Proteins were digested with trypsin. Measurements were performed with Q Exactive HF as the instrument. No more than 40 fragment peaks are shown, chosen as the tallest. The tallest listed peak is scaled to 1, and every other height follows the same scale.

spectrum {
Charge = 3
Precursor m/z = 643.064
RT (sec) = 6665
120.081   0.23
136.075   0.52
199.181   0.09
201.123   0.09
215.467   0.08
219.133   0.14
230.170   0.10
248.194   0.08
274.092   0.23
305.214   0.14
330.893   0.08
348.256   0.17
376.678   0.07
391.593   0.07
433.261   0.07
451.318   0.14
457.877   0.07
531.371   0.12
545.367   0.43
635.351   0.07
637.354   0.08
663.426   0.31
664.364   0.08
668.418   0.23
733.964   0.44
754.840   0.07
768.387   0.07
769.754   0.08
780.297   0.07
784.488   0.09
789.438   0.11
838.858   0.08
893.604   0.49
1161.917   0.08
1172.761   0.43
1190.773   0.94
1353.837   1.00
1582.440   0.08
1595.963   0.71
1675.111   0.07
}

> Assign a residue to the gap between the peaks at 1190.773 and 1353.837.
The peaks are 163.064 apart, matching tyrosine (Y) with residue mass 163.063.

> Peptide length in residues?
The peptide has 12 residues.

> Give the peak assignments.
mz,ion
219.133,y2
893.604,b3
545.367,b5++
1190.773,b6
1353.837,b7
733.964,b8++
1595.963,b9
201.123,y2-H2O
1172.761,b6-H2O
668.418,b7-H2O++
136.075,imm. Y
305.214,cleaved tag

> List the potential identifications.
1. (tmtpro)-GK(tmtpro)VPVTYLELLS, high, 99%

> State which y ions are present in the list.
y2.

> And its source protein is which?
Endophilin-B2 (Sh3glb2, Q5PPJ9), residues 393 to 404.

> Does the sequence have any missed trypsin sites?
1, located after K2.

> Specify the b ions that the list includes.
b3, b5, b6, b7, b8 and b9.